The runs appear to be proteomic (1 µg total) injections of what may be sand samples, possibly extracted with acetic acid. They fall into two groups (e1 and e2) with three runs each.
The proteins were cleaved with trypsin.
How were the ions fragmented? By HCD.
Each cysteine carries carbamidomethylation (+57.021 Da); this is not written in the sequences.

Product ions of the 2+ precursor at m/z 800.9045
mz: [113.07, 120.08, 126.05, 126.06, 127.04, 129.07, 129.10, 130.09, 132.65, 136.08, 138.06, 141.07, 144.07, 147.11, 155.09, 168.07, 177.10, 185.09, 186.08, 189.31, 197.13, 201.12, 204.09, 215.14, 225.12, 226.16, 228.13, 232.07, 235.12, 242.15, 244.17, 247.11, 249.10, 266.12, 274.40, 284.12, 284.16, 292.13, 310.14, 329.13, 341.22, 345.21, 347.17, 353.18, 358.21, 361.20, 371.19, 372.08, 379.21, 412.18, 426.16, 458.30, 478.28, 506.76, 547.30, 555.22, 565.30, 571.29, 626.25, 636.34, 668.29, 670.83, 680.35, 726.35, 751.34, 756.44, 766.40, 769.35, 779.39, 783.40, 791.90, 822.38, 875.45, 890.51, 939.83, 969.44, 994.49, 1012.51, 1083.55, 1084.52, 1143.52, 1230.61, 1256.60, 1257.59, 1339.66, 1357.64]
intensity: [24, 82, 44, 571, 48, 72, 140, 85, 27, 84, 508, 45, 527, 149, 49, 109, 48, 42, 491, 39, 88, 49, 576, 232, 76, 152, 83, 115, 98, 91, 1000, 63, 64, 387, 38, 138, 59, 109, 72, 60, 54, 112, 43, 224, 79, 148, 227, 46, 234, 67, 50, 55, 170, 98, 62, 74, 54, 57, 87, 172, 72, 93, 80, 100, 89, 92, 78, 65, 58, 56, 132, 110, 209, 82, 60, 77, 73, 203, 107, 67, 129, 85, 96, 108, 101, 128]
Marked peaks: y(1) (147.11), y(2) (244.17), y(3) (345.21), y(4) (458.30), y(8) (875.45), y(9) (1012.51), y(9)^2+ (506.76), y(10) (1083.55), y(11) (1230.61), b(3) (371.19), b(6) (726.35), b(10) (1143.52), b(11) (1256.60), b(12) (1357.64), y(1)-H2O (129.10), y(1)-NH3 (130.09), y(2)-H2O (226.16), y(9)-H2O (994.49), y(12)-H2O^2+ (670.83), b(2)-H2O (225.12), b(3)-H2O (353.18), b(5)-H2O (571.29), a(2) (215.14), precursor-H2O^2+ (791.90), QFA internal (347.17), immonium F (120.08), b(11) iso1 (1257.59)
Best hit: EIQFAHSSQDLTPK, almost certain
Mods: none | Precursor mass error: +3.2 ppm | Explained intensity: 37% | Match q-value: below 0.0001 | Order not fixed by the main ion series: E1-Q3, S7-D10